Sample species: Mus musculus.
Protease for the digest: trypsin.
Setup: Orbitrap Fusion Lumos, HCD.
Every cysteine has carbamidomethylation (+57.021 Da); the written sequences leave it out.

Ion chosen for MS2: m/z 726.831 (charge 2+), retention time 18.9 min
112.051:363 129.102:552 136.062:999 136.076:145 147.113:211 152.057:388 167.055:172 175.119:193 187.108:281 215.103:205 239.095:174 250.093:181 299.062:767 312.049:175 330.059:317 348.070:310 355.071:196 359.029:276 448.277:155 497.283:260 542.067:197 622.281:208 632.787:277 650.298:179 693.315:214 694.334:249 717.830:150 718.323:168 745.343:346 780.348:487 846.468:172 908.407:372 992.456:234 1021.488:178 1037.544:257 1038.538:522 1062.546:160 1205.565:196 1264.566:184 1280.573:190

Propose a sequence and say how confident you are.
TADGSLQSASSEGSR
ID confidence: very high, 99%

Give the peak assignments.
y1 175.12, y6 622.28, y7 693.32, y8 780.35, y9 908.41, y10 1021.49, y13 1280.57, p-H2O^2+ 717.83, p-NH3^2+ 718.32

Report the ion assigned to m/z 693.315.
The signal at m/z 693.315 corresponds to y7, namely the last 7 residues (ASSEGSR), charge 1+.